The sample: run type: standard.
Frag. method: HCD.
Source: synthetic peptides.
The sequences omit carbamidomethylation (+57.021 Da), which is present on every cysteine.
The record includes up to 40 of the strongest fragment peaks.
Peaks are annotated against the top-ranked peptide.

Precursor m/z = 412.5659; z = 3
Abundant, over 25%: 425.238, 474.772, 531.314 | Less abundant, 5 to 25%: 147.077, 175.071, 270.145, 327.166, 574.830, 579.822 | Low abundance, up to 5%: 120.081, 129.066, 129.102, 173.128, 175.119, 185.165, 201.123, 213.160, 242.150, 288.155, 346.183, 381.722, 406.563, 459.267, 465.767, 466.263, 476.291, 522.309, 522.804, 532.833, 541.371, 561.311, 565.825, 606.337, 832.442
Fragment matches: 175.119 y1, 346.183 y3, 459.267 y4, 606.337 y5, 381.722 y6(2+), 425.238 y7(2+), 474.772 y8(2+), 531.314 y9(2+), 574.830 y10(2+), 175.071 b2, 288.155 b3, 832.442 y7-NH3, 465.767 y8-H2O(2+), 466.263 y8-NH3(2+), 522.309 y9-H2O(2+), 522.804 y9-NH3(2+), 565.825 y10-H2O(2+), 270.145 b3-H2O, 147.077 a2, 406.563 prec-H2O(3+), 173.128 int. SI-CO, 185.165 int. IV-CO, 201.123 int. SI, 213.160 int. IV, 120.081 immonium F
Match: SSIVSRFLNGR [near certain]
Modified residues: none
Bond coverage: 9 of 10
Residues whose order the peaks leave open: N9-G10